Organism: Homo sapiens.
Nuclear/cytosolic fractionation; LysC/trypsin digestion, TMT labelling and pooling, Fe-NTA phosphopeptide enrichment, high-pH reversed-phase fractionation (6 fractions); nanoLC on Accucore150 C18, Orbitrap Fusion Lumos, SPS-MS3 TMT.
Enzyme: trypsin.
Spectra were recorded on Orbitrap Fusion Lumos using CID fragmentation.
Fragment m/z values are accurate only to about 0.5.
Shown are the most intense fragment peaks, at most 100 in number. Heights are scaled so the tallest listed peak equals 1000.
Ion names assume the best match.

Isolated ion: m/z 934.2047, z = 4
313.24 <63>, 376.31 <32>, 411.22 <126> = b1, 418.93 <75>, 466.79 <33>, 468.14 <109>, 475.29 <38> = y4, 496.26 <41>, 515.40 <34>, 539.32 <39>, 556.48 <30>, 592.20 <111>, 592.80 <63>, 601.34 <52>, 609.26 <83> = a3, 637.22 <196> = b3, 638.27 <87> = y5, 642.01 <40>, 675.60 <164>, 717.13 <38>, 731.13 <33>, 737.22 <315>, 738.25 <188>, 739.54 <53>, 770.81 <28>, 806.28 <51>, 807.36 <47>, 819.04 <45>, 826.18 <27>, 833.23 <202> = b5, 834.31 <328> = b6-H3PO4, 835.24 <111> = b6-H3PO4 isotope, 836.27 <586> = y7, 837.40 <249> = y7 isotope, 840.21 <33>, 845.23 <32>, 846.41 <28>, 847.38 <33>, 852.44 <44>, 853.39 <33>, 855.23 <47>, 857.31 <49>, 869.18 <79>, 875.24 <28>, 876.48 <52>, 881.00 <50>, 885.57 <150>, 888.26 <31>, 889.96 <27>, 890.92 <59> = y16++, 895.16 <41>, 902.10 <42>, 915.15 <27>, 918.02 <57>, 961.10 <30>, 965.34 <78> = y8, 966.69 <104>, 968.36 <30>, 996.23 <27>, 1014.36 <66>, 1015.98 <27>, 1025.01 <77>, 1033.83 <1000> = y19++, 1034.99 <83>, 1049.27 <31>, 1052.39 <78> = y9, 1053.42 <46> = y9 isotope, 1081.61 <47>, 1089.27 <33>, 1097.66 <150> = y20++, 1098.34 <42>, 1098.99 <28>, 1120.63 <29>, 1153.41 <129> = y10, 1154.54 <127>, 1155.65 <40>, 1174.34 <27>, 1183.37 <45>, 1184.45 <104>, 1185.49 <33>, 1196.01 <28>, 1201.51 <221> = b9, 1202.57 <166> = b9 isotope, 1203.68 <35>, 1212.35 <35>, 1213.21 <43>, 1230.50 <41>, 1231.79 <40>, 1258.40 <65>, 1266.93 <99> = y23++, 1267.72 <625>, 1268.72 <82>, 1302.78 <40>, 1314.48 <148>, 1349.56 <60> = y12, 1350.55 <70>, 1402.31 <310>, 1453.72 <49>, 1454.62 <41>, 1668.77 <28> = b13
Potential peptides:
1. [TMT6plex]-T[Phospho]PEPVVPTAPELQPSTSTDQPVTSEPTYQATR 99%
Mass error: -2.1 ppm
Explained intensity: 44%
Bonds covered: 14 of 31
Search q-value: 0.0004
Protein: Mediator of DNA damage checkpoint protein 1 (MDC1, Q14676)
Species: Homo sapiens
Residues whose order the peaks leave open: P2-E3, P4-V5, V6-A9, P10-L12, P14-T16, S17-Q20, P21-V22, P26-T27, Q29-R32